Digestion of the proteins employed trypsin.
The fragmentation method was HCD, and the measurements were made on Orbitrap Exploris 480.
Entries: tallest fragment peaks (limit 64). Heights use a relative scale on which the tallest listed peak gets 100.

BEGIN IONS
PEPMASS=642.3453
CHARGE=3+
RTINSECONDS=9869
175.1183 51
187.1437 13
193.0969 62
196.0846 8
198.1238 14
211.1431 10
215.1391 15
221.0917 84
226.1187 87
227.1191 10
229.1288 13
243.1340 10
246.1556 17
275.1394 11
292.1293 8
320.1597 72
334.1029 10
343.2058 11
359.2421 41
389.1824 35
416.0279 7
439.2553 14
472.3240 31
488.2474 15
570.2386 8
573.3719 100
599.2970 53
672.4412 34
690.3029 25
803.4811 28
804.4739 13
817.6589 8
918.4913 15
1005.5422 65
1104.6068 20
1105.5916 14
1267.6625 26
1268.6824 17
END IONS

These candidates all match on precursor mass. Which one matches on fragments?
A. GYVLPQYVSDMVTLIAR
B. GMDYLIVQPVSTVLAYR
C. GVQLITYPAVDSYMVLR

The peptide is GYVLPQYVSDMVTLIAR (A).

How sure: 0.99
Matched peaks:
m/z 175.1183: y1
m/z 246.1556: y2
m/z 359.2421: y3
m/z 472.3240: y4
m/z 573.3719: y5
m/z 672.4412: y6
m/z 803.4811: y7
m/z 1005.5422: y9
m/z 1104.6068: y10
m/z 1267.6625: y11
m/z 221.0917: b2
m/z 320.1597: b3
m/z 229.1288: y2-17
m/z 193.0969: a2
m/z 187.1437: internal TL-28
m/z 198.1238: internal PQ-28
m/z 211.1431: internal LP
m/z 215.1391: internal TL
m/z 226.1187: internal PQ
m/z 292.1293: internal QY
m/z 389.1824: internal PQY
m/z 488.2474: internal PQYV